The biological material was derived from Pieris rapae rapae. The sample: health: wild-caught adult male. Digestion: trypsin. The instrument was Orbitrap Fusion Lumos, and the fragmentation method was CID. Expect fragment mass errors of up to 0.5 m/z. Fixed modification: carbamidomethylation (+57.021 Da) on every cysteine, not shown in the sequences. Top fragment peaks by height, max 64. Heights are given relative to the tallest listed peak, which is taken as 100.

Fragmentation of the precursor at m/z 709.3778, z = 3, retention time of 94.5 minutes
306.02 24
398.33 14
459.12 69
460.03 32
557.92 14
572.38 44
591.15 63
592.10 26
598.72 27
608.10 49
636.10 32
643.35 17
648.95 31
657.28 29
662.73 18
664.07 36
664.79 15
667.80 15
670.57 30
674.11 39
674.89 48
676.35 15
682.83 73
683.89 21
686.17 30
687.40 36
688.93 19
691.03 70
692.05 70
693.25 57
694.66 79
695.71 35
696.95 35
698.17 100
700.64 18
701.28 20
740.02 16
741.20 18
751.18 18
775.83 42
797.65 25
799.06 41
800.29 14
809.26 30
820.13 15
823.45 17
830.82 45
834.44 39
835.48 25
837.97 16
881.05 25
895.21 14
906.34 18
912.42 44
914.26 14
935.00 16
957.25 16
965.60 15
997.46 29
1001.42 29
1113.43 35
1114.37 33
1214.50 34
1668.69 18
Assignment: NVTYLPQGQNVLLNLPTQN
Estimated confidence: 90%
Alternatives: none found
PTMs: none; Formula: C94H152N26O30; Theoretical neutral mass: 2125.1168 Da; Error: -2.4 ppm; Explained intensity: 25%; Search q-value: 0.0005; Precursor neutral mass: 2125.112 Da
Fragment matches: y4 at 459.12; b5 at 591.15; b11^2+ at 608.10; y5 at 572.38; y8 at 912.42; b15^2+ at 834.44; b12^2+ at 664.07; b11 at 1214.50; y6 at 686.17; b18^2+ at 997.46; b9 at 1001.42; b11-18^2+ at 598.72; b5 M+1 at 592.10